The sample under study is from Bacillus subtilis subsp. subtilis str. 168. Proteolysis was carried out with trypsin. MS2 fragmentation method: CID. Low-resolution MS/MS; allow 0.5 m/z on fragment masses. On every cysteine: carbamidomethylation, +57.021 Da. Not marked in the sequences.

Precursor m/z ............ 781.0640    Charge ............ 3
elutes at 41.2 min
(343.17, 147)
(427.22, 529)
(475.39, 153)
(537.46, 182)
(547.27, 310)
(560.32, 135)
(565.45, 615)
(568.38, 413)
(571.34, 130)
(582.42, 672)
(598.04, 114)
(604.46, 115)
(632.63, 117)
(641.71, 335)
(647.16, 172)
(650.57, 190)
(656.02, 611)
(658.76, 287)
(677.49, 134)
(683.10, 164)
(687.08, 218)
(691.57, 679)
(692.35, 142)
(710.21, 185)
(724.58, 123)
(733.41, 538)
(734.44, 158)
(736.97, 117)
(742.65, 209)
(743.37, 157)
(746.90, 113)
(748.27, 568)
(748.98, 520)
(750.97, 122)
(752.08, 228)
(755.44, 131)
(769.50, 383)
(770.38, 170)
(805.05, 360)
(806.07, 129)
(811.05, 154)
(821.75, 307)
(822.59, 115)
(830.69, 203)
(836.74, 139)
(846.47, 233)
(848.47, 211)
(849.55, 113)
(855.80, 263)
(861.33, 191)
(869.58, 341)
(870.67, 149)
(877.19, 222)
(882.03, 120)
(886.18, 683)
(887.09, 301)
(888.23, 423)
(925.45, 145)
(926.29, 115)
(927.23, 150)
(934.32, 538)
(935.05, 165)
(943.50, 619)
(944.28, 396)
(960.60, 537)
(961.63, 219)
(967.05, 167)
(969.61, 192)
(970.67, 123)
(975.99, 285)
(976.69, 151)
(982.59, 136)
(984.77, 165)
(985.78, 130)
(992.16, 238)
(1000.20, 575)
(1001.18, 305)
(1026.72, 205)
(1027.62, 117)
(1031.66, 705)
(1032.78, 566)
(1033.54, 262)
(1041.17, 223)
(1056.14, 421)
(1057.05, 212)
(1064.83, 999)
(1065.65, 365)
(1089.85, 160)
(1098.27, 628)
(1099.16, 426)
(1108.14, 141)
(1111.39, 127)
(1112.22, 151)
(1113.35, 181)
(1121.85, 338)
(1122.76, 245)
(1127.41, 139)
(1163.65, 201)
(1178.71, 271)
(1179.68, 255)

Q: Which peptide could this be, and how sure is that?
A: VNELDERIGHFANIEETLNK
How sure: 0.99

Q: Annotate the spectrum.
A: 1064.83 y18(2+), 1031.66 y9, 886.18 y15(2+), 691.57 b12(2+), 582.42 b10(2+), 1098.27 b19(2+), 943.50 y16(2+), 656.02 b11(2+), 1000.20 y17(2+), 748.27 y19(3+) or b13(2+), 1032.78 y9 M+1, 733.41 y6, 934.32 b16(2+), 960.60 y8, 805.05 b14(2+), 869.58 b15(2+), 1121.85 y19(2+), 821.75 y14(2+), 1178.71 y10, 1179.68 y10 M+1, 846.47 y7, 1041.17 b18(2+), 961.63 y8 M+1, 687.08 y12(2+), 1026.72 b9, 1163.65 b10, 969.61 b8, 984.77 b17(2+), 734.44 y6 M+1, 743.37 y13(2+), 475.39 y4, 343.17 b3, 571.34 b5, 970.67 b8 M+1, 1027.62 b9 M+1, 604.46 y5

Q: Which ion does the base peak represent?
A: Peak at m/z 1064.83, assigned y18(2+): the last 18 residues (ELDERIGHFANIEETLNK), charge 2+.

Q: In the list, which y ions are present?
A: y4, y5, y6, y7, y8, y9, y10, y12, y13, y14, y15, y16, y17, y18 and y19.

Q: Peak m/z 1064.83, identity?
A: At m/z 1064.83 the ion is y18(2+), which denotes the last 18 residues (ELDERIGHFANIEETLNK), charge 2+.

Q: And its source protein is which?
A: Septum site-determining protein DivIVA (divIVA, P71021), residues 50 to 69.